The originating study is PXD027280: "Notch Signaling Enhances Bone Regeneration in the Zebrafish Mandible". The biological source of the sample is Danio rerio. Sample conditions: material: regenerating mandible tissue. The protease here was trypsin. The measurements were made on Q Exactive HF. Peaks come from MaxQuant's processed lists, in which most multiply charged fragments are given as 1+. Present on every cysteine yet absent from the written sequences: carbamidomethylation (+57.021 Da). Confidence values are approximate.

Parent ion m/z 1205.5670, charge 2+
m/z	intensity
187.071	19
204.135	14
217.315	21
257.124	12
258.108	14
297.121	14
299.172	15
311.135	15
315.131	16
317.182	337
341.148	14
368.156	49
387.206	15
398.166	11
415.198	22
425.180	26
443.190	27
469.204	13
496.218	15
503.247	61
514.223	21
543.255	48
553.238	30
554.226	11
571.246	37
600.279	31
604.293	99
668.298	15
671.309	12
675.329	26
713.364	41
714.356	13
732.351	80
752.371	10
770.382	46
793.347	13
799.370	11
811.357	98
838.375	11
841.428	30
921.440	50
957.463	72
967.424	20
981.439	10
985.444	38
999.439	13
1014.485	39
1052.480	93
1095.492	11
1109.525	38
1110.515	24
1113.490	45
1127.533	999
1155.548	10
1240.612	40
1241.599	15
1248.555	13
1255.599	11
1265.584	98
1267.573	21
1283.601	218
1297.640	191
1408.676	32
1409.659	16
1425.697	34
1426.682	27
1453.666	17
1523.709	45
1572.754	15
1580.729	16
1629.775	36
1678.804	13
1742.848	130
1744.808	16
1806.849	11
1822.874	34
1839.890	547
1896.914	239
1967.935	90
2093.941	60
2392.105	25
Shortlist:
1. GEQGAAGPP(ox)GFQGLP(ox)GPQGATGEP(ox)GK (confidence 90%)
Mods: oxidation on P9, oxidation on P15 and oxidation on P24; Elemental formula: C102H156N30O38; Monoisotopic mass: 2409.1197 Da; Error: -0.1 ppm; Protein match: Chihuahua (col1a1a, Q6U1J5); Residues: 616-641; Observed mass: 2409.119 Da; Stretches of unproven order: G1-E2, G4-A5, P17-Q18, G22-E23, G25-K26
Peak assignments:
- 204.135: y2
- 317.182: y3
- 503.247: y5
- 604.293: y6
- 675.329: y7
- 732.351: y8
- 957.463: y10
- 1014.485: y11
- 1127.533: y12
- 1240.612: y13
- 1297.640: y14
- 1425.697: y15
- 713.364: y15^2+
- 1572.754: y16
- 1629.775: y17
- 1742.848: y18
- 1839.890: y19
- 1896.914: y20
- 1967.935: y21
- 187.071: b2
- 315.131: b3
- 443.190: b5
- 514.223: b6
- 571.246: b7
- 668.298: b8
- 838.375: b10
- 985.444: b11
- 1113.490: b12
- 1283.601: b14
- 1453.666: b16
- 1678.804: b18
- 1806.849: b20
- 2093.941: b23
- 299.172: y3-H2O
- 714.356: y8-H2O
- 1109.525: y12-H2O
- 1110.515: y12-NH3
- 1408.676: y15-NH3
- 1822.874: y19-NH3
- 297.121: b3-H2O
- 425.180: b5-H2O
- 496.218: b6-H2O
- 553.238: b7-H2O
- 554.226: b7-NH3
- 967.424: b11-H2O
- 1095.492: b12-H2O
- 1265.584: b14-H2O
- 543.255: a7
- 1255.599: a14
- 257.124: internal-QGA
- 258.108: internal-EQ
- 415.198: internal-PP(ox)GF
- 600.279: internal-PP(ox)GFQG